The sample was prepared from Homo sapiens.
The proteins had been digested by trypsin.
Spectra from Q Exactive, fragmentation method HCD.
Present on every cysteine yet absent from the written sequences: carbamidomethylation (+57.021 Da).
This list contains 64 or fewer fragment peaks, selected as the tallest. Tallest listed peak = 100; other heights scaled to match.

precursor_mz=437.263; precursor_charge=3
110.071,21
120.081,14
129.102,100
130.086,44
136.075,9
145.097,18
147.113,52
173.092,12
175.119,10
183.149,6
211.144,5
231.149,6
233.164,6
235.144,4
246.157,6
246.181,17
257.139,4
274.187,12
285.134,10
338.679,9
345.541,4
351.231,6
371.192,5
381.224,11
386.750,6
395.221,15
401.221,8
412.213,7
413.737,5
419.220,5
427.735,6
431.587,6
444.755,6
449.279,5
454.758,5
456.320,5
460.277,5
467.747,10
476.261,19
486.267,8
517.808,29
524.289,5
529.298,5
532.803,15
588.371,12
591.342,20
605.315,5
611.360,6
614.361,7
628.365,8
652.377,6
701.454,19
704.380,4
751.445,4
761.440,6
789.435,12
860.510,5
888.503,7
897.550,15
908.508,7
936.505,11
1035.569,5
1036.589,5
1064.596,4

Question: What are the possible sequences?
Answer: KFHGDRIPIVK (almost certain, 99%)

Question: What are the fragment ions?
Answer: Imm-H = 110.071, Imm-F = 120.081, y_1-H2O+ = 129.102, y_1-NH3+ = 130.086, y_1+ = 147.113, internal IP-CO = 183.149, internal IP = 211.144, y_2+ = 246.181, internal FH-CO = 257.139, internal FH = 285.134, y_9+++ = 345.541, b_6++ = 371.192, b_3-H2O+ = 395.221, b_7-NH3++ = 419.220, b_7++ = 427.735, precursor-NH3+++ = 431.587, y_8++ = 449.279, y_4+ = 456.320, b_8-NH3++ = 467.747, b_8++ = 476.261, y_9++ = 517.808, b_9-NH3++ = 524.289, b_9++ = 532.803, y_10++ = 591.342, y_8+ = 897.550, b_9+ = 1064.596